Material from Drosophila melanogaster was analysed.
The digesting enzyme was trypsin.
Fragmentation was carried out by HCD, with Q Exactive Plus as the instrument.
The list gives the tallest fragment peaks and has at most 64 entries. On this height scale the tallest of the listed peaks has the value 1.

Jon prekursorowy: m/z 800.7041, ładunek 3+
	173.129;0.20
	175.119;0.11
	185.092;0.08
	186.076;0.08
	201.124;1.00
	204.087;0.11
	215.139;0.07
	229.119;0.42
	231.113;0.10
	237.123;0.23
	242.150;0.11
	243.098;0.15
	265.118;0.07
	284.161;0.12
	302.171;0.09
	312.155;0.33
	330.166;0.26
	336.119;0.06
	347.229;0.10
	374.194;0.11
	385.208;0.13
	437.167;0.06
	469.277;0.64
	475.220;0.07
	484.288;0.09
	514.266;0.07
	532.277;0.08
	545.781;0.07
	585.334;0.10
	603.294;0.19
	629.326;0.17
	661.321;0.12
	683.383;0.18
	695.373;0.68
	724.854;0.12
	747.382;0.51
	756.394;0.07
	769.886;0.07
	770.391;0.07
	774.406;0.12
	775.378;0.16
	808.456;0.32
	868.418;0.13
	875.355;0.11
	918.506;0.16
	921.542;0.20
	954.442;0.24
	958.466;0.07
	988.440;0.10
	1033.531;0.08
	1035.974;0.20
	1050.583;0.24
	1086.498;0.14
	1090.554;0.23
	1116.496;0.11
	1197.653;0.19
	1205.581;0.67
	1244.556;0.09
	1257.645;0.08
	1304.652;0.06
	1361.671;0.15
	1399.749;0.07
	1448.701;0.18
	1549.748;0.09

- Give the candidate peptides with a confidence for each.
  1. DLTYGDWTSGVN(+0.98)GDGIYTHSLK 99%

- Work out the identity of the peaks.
  201.124 = a2; 215.139 = internal LT; 229.119 = b2; 237.123 = internal TY-CO; 265.118 = internal TY; 302.171 = a3; 312.155 = b3-H2O; 330.166 = b3; 336.119 = internal YGD; 347.229 = y3; 437.167 = internal TYGD; 475.220 = b4-H2O; 484.288 = y4; 545.781 = y10^2; 585.334 = y5; 603.294 = y11^2; 724.854 = y14^2; 775.378 = y15^2; 868.418 = y16^2; 918.506 = y8; 954.442 = y18^2; 1033.531 = y9; 1035.974 = y19^2; 1086.498 = y20^2; 1090.554 = y10; 1205.581 = y11; 1304.652 = y12; 1361.671 = y13; 1448.701 = y14; 1549.748 = y15

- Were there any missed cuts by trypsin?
  None.